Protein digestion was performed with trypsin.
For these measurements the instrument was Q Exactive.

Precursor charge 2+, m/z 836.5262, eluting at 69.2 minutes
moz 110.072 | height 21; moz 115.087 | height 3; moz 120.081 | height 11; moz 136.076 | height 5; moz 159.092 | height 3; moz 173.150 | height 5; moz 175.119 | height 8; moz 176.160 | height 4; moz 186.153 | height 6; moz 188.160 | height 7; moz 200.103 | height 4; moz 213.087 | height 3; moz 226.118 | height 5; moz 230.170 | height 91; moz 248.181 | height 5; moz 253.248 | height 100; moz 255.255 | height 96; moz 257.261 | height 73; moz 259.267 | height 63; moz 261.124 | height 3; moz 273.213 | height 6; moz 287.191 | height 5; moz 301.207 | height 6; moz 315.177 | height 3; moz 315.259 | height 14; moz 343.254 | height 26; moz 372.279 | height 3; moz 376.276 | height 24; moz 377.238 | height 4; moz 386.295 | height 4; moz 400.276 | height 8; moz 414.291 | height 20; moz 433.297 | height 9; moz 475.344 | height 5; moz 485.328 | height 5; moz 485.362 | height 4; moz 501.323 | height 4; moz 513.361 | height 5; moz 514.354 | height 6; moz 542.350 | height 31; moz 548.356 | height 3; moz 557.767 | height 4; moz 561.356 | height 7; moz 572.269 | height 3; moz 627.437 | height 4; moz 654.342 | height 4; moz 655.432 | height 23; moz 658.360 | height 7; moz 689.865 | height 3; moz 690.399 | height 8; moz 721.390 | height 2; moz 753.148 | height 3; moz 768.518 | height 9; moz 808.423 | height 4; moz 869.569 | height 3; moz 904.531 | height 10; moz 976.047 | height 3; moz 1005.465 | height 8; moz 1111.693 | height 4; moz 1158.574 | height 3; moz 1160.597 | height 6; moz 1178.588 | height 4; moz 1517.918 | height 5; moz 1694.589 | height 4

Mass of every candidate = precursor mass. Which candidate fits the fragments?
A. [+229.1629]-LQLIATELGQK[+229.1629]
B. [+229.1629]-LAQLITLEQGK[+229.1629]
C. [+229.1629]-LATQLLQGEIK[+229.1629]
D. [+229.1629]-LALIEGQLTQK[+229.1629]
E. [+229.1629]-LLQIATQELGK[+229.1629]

B fits best.

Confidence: 99%
Interpreted peaks: y1 (376.276); y2 (433.297); y3 (561.356); y4 (690.399); y6 (904.531); b1 (343.254); b2 (414.291); b3 (542.350); b4 (655.432); b5 (768.518); b6 (869.569); b8 (1111.693); a1 (315.259); a2 (386.295); a3 (514.354); a4 (627.437); cleaved tag (230.170)